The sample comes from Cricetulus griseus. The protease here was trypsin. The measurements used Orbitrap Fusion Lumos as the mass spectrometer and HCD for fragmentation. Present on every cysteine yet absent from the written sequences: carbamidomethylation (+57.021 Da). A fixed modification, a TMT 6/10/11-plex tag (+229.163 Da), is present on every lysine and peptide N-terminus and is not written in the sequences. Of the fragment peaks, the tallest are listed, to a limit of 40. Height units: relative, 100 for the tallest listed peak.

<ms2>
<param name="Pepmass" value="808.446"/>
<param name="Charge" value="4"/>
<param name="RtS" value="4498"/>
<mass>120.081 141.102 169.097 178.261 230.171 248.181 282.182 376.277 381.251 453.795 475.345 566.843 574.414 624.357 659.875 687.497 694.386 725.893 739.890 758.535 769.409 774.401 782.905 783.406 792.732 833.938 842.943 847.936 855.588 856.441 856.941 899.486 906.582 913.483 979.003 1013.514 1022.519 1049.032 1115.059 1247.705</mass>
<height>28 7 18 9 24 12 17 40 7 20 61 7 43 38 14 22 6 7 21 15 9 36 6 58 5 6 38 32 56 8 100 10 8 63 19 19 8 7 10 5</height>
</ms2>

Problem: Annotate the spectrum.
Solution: 376.277 is y1; 475.345 is y2; 574.414 is y3; 687.497 is y4; 758.535 is y5; 855.588 is y6; 906.582 is b4; 453.795 is b4 2+; 566.843 is b6 2+; 1247.705 is b7; 624.357 is b7 2+; 659.875 is b8 2+; 739.890 is b9 2+; 783.406 is b10 2+; 856.941 is b11 2+; 913.483 is b12 2+; 979.003 is b13 2+; 1022.519 is b14 2+; 1115.059 is b16 2+; 774.401 is b10-H2O 2+; 847.936 is b11-H2O 2+; 1013.514 is b14-H2O 2+; 1049.032 is b15-H2O 2+; 141.102 is internal PA-CO; 169.097 is internal PA; 282.182 is internal PAL; 381.251 is internal PALV; 120.081 is imm. F; 230.171 is whole tag

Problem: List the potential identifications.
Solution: AFTKPEDACSFIMSANFPALVVK 99%

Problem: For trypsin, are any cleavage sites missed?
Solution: Missed cleavages: none.

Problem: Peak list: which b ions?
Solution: b4, b6, b7, b8, b9, b10, b11, b12, b13, b14 and b16.

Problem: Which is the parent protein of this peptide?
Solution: Trifunctional purine biosynthetic protein adenosine-3 (Gart, G3GT56), residues 126 to 148; number of other genes with the same peptide: 1.